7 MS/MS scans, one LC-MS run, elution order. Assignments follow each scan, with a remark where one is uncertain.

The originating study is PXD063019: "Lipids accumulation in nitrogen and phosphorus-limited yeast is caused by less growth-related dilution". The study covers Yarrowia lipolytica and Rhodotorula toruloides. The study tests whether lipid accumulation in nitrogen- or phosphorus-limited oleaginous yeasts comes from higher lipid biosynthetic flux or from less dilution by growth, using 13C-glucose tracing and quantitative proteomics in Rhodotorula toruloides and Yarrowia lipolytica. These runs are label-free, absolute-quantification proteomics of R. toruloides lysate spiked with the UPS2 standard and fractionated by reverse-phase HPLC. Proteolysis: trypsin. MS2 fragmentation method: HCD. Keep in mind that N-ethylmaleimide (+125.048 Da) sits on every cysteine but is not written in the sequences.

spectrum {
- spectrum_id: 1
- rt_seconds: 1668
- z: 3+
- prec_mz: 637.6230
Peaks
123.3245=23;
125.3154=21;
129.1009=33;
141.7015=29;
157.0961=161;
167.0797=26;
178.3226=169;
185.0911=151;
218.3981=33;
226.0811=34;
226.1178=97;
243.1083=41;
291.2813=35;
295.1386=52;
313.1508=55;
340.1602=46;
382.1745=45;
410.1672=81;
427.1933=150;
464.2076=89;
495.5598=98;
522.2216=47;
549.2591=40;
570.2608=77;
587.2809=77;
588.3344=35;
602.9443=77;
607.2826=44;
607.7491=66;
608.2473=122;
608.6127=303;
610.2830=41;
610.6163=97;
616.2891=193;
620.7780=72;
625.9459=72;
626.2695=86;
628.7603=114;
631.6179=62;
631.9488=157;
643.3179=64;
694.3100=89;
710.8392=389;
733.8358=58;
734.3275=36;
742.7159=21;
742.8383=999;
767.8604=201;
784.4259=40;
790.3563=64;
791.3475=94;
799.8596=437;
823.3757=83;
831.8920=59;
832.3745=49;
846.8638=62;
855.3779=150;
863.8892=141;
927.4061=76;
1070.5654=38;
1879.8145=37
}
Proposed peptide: SPQNPFNQAHM[+15.9949]AH[+15.9949]NASK
Confidence: likely, 65%
Competing matches: nothing close
Precursor neutral mass: 1909.847 Da
What each peak is:
742.8383 y13++
799.8596 y14++
710.8392 y13-CH4SO++
608.6127 y16+++
767.8604 y14-CH4SO++
616.2891 p-CH4SO+++
157.0961 a2
631.9488 p-NH3+++
185.0911 b2
427.1933 b4
855.3779 y15-NH3++
863.8892 y15++
226.1178 int PQ
791.3475 y14-NH3++
694.3100 y12++
464.2076 y8++
626.2695 b11-NH3++
410.1672 b4-NH3
927.4061 y8
620.7780 y11++
790.3563 y7
643.3179 y6
631.6179 p-H2O+++
831.8920 y15-CH4SO++
733.8358 y13-H2O++
313.1508 b3
295.1386 b3-H2O
340.1602 int PQN
243.1083 int QN
734.3275 y13-NH3++
129.1009 y1-H2O
167.0797 b2-H2O

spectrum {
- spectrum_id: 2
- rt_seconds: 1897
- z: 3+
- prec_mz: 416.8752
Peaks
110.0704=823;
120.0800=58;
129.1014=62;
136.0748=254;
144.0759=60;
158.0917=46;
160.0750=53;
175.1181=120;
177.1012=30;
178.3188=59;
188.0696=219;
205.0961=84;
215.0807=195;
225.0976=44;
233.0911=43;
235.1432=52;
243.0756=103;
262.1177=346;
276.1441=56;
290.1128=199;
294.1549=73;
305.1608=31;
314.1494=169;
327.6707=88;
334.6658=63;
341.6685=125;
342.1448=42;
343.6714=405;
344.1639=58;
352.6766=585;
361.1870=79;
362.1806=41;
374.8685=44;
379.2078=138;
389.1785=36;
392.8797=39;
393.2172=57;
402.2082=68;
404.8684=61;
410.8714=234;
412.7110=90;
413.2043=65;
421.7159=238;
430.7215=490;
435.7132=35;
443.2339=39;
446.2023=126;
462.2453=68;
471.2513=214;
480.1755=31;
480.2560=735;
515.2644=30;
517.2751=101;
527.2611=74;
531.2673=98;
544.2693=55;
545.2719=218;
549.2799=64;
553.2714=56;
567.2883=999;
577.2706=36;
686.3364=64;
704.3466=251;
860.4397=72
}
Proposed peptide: GS[-18.0106]YVGVHSTGFR
Confidence: possible, 40%
Competing matches: nothing close
Precursor neutral mass: 1247.604 Da
What each peak is:
567.2883 y5
110.0704 imm(H)
480.2560 y4
352.6766 y6++
430.7215 y8++
343.6714 y6-H2O++
262.1177 a3
136.0748 imm(Y)
704.3466 y6
421.7159 y8-H2O++
410.8714 p-H2O+++
545.2719 b6
471.2513 y9-H2O++
290.1128 b3
215.0807 int S[-18.0106]Y-H2O
379.2078 y3
446.2023 b5
341.6685 b7++
175.1181 y1
517.2751 a6
205.0961 int GF
361.1870 a4
527.2611 b6-H2O
294.1549 int GVH
860.4397 y8
402.2082 y7++
462.2453 y4-H2O
549.2799 y5-H2O
686.3364 y6-H2O
344.1639 y6-NH3++
120.0800 imm(F)
553.2714 y10-NH3++
158.0917 y1-NH3
225.0976 int HS
233.0911 int S[-18.0106]Y
362.1806 y3-NH3
389.1785 b4
305.1608 y2-NH3
177.1012 int GF-CO

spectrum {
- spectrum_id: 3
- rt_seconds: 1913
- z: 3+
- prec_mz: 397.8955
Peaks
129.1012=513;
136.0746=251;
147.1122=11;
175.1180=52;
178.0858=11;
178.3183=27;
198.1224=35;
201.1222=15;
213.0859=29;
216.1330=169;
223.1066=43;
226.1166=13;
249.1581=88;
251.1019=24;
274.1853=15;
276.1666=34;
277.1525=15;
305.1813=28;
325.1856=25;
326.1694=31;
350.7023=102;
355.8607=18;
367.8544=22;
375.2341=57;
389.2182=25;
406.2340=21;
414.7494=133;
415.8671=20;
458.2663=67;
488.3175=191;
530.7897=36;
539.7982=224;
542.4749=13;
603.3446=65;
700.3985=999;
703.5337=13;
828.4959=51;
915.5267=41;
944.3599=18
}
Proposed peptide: IYSKPDLVTR
Confidence: confident, 99%
Competing matches: nothing close
PTMs: none
Monoisotopic mass: 1190.6659 Da
Precursor error: -1.0 ppm
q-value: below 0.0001
Precursor neutral mass: 1190.665 Da
Specificity: one end was not made by the enzyme
What each peak is:
700.3985 y6
136.0746 imm(Y)
539.7982 y9++
488.3175 y4
216.1330 int SK
414.7494 y7++
350.7023 y6++
249.1581 a2
458.2663 y8++
603.3446 y5
375.2341 y3
175.1180 y1
828.4959 y7
223.1066 int YS-CO
915.5267 y8
530.7897 y9-H2O++
198.1224 int SK-H2O
276.1666 y2
326.1694 int PDL
213.0859 int PD
251.1019 int YS
406.2340 y7-NH3++
201.1222 int VT
277.1525 b2

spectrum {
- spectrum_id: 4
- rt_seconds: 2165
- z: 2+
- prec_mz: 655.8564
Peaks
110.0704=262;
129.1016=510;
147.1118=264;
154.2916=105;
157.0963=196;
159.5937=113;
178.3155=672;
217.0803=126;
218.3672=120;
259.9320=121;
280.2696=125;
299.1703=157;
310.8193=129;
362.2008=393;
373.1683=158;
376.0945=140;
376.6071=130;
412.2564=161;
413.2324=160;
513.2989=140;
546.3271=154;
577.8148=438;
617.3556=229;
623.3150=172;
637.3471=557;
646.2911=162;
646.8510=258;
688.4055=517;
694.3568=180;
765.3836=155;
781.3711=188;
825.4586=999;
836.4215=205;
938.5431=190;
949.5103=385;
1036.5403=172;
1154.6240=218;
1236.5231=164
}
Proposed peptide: GVESLHAAAISQK
Confidence: confident, 99%
Competing matches: nothing close
PTMs: none
Monoisotopic mass: 1309.6990 Da
Precursor error: -0.6 ppm
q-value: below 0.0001
Precursor neutral mass: 1309.698 Da
Specificity: one end was not made by the enzyme
What each peak is:
825.4586 y8
688.4055 y7
129.1016 a2
577.8148 y11++
362.2008 y3
949.5103 b10
147.1118 y1
110.0704 imm(H)
646.8510 p-H2O++
617.3556 y6
1154.6240 y11
836.4215 b9
157.0963 b2
938.5431 y9
694.3568 b7
1036.5403 b11
623.3150 b6
413.2324 y8++
373.1683 b4
765.3836 b8
546.3271 y5
513.2989 y10++
217.0803 int ES

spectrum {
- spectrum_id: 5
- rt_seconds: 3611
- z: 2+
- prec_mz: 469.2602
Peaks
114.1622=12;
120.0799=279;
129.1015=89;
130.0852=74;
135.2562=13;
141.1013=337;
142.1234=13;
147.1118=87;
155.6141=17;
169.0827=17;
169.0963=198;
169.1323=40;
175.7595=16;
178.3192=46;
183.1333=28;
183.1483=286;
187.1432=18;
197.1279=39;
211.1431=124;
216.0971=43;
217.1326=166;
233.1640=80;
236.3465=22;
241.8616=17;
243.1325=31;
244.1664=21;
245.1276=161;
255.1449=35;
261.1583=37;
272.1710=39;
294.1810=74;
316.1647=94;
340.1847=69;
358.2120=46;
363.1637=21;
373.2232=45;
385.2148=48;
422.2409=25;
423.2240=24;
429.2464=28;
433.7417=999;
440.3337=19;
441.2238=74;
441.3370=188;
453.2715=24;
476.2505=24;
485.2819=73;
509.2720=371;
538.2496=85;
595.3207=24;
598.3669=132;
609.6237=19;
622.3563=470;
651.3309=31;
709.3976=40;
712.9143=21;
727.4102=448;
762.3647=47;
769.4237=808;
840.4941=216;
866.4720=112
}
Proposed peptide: APFLSQFK
Confidence: confident, 99%
Competing matches: nothing close
PTMs: none
Monoisotopic mass: 936.5069 Da
Precursor error: -1.1 ppm
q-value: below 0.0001
Precursor neutral mass: 936.506 Da
Specificity: one end was not made by the enzyme
What each peak is:
433.7417 y7++
769.4237 y6
622.3563 y5
509.2720 y4
141.1013 a2
120.0799 imm(F)
169.0963 b2
217.1326 int PF-CO
245.1276 int PF
866.4720 y7
316.1647 b3
129.1015 y1-H2O
147.1118 y1
233.1640 int FL-CO
130.0852 y1-NH3
294.1810 y2
385.2148 y6++
358.2120 int PFL
216.0971 int SQ
261.1583 int FL
429.2464 b4
422.2409 y3
476.2505 int FLSQ
363.1637 int SQF

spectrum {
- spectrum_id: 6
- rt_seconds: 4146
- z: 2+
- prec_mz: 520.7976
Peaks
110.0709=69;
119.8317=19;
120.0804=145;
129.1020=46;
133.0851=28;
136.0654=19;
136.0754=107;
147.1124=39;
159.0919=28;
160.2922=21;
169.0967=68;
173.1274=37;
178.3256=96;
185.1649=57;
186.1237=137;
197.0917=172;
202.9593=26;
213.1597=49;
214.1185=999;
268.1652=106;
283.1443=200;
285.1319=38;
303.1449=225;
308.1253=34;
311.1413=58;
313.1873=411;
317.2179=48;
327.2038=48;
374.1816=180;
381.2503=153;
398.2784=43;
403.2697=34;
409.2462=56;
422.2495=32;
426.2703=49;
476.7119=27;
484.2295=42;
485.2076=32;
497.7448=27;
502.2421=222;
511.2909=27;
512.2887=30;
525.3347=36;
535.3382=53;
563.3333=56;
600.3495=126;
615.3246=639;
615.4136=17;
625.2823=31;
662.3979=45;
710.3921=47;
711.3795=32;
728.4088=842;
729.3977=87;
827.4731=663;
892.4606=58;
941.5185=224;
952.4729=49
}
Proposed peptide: VNVLLQAHF
Confidence: confident, 99%
Competing matches: nothing close
PTMs: none
Monoisotopic mass: 1039.5815 Da
Precursor error: -0.8 ppm
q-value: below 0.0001
Precursor neutral mass: 1039.581 Da
Specificity: one end was not made by the enzyme
What each peak is:
214.1185 b2
728.4088 y6
827.4731 y7
615.3246 y5
313.1873 b3
303.1449 y2
941.5185 y8
502.2421 y4
374.1816 y3
197.0917 b2-NH3
120.0804 imm(F)
186.1237 a2
110.0709 imm(H)
185.1649 int VL-CO
409.2462 b4-NH3
213.1597 int VL
426.2703 b4
327.2038 int NVL
398.2784 a4
484.2295 y4-H2O
285.1319 y2-H2O
711.3795 y6-NH3
512.2887 p-NH3++

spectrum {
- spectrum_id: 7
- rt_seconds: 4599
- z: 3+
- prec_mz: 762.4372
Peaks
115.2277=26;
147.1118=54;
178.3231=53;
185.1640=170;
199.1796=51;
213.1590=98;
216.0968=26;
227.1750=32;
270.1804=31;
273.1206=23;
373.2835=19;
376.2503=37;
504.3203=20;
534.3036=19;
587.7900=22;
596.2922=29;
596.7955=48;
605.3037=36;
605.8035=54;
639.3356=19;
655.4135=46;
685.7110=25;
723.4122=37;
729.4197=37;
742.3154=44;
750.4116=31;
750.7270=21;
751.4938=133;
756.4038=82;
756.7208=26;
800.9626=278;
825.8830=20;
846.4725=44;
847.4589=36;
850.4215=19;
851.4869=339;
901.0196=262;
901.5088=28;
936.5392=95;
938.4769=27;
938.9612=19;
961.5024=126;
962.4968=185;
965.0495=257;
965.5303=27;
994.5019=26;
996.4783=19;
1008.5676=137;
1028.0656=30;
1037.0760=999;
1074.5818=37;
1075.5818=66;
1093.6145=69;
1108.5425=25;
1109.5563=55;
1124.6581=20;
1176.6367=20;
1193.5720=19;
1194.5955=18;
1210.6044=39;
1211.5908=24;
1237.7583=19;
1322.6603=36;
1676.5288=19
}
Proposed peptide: VLGSGAVTPLEIQPGDPLLRPR
Confidence: probable, 90%
Competing matches: nothing close
PTMs: none
Monoisotopic mass: 2284.2903 Da
Precursor error: -0.2 ppm
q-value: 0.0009
Precursor neutral mass: 2284.290 Da
Specificity: one end was not made by the enzyme
What each peak is:
1037.0760 y20++
851.4869 y15++
800.9626 y14++
901.0196 y16++
965.0495 y18++
185.1640 a2
1008.5676 y19++
751.4938 y6
213.1590 b2
936.5392 y17++
1093.6145 y21++
199.1796 int LL-CO
376.2503 y6++
729.4197 y21+++
227.1750 int LL
270.1804 b3
1028.0656 y20-H2O++
216.0968 int SGA
273.1206 int GSGA